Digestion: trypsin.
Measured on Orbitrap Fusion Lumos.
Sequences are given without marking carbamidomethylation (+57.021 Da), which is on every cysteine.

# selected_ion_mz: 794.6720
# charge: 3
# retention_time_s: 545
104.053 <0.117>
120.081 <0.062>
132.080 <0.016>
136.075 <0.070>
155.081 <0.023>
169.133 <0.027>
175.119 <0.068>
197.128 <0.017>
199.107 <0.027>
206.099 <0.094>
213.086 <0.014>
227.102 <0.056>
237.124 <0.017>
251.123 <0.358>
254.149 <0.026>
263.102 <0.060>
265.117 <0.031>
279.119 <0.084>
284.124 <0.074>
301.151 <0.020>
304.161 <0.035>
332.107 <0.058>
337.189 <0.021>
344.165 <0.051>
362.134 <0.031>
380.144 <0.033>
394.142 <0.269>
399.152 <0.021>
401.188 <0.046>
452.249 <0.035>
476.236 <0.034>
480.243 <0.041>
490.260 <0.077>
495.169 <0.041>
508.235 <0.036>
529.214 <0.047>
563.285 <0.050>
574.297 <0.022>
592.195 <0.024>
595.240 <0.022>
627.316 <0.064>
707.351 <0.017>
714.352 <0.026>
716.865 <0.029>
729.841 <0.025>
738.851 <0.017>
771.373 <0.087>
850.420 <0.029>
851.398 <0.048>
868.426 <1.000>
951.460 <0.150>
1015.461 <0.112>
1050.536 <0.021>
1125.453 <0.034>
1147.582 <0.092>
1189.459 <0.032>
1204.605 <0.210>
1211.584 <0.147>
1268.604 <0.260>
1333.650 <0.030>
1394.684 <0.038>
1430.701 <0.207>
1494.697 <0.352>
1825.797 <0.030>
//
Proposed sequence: MFDYTDDPEGPVM[+15.9949]PGSHSVER
How sure: near certain
Molecular formula: C101H148N26O37S2; Error: +0.1 ppm; Share of listed intensity explained: 88%; Stretches of unproven order: M1-D3, T5-D7, P8-E9, P11-V12, S18-V19
Ion assignments: 104.053 is imm. M; 120.081 is imm. F; 136.075 is imm. Y; 155.081 is internal GP; 169.133 is internal PV-CO; 175.119 is y1; 197.128 is internal PV; 199.107 is internal PE-CO; 213.086 is internal DP; 227.102 is internal PE; 237.124 is y4-NH3++; 251.123 is a2; 254.149 is internal GPV; 263.102 is internal FD; 265.117 is internal YT; 284.124 is internal PEG; 304.161 is y2; 332.107 is internal TDD; 344.165 is internal PVM[+15.9949]; 362.134 is internal DYT-H2O; 380.144 is internal DYT; 394.142 is b3; 399.152 is internal DPEG; 401.188 is internal GPVM[+15.9949]; 476.236 is y9-CH4SO++; 480.243 is internal PEGPV; 490.260 is y4; 495.169 is internal DYTD; 508.235 is y9++; 627.316 is y5; 714.352 is y6; 738.851 is y14-H2O++; 771.373 is y7; 850.420 is y8-H2O; 851.398 is y8-NH3; 868.426 is y8; 951.460 is y9-CH4SO; 1015.461 is y9; 1050.536 is y10-CH4SO; 1147.582 is y11-CH4SO; 1204.605 is y12-CH4SO; 1211.584 is y11; 1268.604 is y12; 1333.650 is y13-CH4SO; 1430.701 is y14-CH4SO; 1494.697 is y14; 1825.797 is y17